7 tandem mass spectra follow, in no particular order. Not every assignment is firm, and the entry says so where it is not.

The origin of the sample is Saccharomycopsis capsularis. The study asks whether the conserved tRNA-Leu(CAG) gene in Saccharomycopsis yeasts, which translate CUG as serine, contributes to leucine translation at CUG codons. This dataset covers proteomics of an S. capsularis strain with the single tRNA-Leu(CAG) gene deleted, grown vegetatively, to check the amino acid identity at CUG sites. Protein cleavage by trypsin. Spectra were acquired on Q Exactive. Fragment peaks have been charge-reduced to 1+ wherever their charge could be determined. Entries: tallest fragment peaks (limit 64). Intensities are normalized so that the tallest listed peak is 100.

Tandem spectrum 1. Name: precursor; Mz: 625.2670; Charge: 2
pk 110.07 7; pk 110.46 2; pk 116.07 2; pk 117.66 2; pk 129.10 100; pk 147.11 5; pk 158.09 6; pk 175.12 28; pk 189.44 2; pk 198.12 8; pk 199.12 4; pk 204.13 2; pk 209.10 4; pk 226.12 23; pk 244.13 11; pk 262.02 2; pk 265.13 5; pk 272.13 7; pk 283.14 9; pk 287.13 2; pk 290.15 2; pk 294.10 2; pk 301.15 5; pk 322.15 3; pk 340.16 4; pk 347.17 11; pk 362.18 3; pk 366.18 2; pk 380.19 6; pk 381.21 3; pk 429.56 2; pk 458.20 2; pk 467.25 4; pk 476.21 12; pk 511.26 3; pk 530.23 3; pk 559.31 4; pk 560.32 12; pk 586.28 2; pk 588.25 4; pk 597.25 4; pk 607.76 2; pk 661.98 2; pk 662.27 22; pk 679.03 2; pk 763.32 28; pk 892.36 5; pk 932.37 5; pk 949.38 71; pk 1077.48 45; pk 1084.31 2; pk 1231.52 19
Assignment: no confident match

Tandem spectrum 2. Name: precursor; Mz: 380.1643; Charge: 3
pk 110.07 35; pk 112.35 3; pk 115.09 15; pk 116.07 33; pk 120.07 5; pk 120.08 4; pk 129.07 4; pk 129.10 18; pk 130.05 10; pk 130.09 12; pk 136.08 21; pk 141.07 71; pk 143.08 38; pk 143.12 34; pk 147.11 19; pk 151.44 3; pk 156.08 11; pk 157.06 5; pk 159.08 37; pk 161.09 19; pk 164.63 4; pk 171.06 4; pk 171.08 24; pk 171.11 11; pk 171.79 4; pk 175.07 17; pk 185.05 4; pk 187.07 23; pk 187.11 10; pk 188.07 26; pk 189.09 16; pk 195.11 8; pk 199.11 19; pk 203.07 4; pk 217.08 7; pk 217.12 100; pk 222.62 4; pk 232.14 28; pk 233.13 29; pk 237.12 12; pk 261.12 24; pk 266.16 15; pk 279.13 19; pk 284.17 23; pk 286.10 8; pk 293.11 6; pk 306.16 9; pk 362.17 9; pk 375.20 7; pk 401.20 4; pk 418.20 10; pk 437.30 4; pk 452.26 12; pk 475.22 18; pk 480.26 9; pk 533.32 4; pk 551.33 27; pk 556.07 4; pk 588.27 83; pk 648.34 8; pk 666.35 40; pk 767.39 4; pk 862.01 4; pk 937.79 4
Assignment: not identified

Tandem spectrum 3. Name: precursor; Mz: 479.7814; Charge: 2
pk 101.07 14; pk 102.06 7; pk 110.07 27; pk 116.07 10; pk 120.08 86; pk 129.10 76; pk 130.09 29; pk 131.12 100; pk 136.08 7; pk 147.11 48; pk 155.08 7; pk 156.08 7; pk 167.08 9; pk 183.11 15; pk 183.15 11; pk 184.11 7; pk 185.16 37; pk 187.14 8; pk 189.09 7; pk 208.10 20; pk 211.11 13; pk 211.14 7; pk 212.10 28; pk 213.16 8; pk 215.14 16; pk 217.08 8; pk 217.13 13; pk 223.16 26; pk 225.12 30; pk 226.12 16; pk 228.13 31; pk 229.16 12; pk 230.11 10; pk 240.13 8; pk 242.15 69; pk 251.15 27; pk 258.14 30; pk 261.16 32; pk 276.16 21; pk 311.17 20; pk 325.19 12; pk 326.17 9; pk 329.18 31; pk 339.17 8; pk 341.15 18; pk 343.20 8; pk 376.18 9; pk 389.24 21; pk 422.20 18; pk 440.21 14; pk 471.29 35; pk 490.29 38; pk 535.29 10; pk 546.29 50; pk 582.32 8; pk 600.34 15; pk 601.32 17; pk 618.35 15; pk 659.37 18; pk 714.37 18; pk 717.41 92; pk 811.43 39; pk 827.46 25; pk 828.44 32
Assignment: LQVQTLEK (very strong, 98%)
Precursor error: -1.3 ppm
Share of listed intensity explained: 43%
Order not shown by the fragments: L1-Q2
Peak labels: 101.07 Q immonium, 102.06 E immonium, 129.10 y1-H2O, 130.09 y1-NH3, 147.11 y1, 225.12 b2-NH3, 242.15 b2, 258.14 y2-H2O, 276.16 y2, 311.17 internal VQT-H2O, 325.19 internal QTL-H2O, 329.18 internal VQT, 343.20 internal QTL, 389.24 y3, 490.29 y4, 600.34 y5-H2O, 601.32 y5-NH3, 618.35 y5, 717.41 y6, 827.46 y7-H2O, 828.44 y7-NH3

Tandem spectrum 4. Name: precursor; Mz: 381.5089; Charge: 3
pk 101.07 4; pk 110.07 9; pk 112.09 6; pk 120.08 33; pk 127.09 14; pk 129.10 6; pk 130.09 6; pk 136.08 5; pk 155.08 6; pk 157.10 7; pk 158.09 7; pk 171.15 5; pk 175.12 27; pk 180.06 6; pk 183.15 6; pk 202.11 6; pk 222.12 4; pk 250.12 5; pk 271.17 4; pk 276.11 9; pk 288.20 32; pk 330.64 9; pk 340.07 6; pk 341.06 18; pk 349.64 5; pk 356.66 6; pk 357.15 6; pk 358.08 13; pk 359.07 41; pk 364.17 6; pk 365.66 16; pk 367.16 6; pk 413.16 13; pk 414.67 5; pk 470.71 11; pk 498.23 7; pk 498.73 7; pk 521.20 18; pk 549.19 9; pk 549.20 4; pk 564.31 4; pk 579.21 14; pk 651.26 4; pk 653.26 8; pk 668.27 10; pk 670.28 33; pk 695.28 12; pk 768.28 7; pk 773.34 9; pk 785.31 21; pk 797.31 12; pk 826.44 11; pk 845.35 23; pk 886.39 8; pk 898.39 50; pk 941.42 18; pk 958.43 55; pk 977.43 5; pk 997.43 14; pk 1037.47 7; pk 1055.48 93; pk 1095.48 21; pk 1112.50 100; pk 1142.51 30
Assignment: no reliable match

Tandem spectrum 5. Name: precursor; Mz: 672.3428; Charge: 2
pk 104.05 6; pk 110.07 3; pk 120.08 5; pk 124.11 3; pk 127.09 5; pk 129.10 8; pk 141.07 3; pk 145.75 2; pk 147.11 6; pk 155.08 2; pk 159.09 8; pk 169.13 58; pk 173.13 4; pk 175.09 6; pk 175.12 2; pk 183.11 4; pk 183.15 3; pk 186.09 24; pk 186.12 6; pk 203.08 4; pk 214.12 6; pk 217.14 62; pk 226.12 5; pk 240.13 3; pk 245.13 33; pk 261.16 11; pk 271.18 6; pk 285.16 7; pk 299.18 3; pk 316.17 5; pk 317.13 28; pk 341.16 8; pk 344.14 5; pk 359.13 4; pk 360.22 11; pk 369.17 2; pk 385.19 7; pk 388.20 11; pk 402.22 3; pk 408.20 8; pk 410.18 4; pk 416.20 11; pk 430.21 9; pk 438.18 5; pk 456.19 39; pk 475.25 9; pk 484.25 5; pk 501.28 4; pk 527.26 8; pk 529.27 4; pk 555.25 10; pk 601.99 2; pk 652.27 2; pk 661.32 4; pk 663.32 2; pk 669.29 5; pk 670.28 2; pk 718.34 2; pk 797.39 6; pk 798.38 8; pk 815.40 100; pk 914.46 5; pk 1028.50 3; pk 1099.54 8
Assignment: no reliable match

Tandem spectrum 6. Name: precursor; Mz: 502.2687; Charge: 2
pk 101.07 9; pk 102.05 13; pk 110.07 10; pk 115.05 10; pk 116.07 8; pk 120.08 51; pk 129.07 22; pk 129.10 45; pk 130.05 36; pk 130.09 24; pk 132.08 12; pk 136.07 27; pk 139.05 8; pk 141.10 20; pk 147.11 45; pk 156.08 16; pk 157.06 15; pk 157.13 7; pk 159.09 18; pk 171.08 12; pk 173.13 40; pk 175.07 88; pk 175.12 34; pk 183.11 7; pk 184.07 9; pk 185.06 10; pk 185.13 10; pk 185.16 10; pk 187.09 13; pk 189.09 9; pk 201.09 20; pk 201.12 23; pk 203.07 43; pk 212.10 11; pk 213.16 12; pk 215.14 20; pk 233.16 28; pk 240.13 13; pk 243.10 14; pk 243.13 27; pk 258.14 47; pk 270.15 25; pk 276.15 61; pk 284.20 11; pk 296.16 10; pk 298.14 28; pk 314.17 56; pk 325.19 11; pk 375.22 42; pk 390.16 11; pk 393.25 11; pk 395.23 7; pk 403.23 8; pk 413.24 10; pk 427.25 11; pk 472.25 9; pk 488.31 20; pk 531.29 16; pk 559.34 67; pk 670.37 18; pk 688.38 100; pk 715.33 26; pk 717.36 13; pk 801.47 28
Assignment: DSLEAIVEK (very strong, 99%)
Precursor error: -0.5 ppm
Share of listed intensity explained: 64%
Order not shown by the fragments: D1-S2
Peak labels: 102.05 E immonium, 129.10 y1-H2O, 130.09 y1-NH3, 147.11 y1, 157.13 internal AI-CO, 173.13 internal SL-CO, 175.07 a2, 183.11 internal SL-H2O, 185.06 b2-H2O, 185.13 internal AI, 185.16 internal IV-CO, 201.09 internal EA, 201.12 internal SL, 203.07 b2, 213.16 internal IV, 215.14 internal LE-CO, 243.13 internal LE, 258.14 y2-H2O, 276.15 y2, 284.20 internal AIV, 296.16 internal LEA-H2O, 298.14 b3-H2O, 314.17 internal LEA, 375.22 y3, 413.24 internal EAIV, 427.25 internal LEAI, 488.31 y4, 559.34 y5, 670.37 y6-H2O, 688.38 y6, 801.47 y7

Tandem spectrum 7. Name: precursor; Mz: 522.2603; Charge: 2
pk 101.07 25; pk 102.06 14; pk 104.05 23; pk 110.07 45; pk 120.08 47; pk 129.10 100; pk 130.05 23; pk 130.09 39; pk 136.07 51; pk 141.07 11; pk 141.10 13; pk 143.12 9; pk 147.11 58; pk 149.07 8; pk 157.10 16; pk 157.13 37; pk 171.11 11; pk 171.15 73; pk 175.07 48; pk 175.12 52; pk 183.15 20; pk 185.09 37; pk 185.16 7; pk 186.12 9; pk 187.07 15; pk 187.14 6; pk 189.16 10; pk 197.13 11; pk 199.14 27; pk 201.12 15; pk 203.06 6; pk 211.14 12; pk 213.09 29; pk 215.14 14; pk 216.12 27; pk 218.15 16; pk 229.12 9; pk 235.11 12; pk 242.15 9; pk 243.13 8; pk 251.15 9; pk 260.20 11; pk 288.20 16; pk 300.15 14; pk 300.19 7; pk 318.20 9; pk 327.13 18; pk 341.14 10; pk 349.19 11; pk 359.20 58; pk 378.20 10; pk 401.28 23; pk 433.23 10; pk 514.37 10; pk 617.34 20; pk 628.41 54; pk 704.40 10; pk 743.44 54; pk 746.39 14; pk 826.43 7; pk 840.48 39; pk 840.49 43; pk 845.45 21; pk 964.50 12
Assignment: none found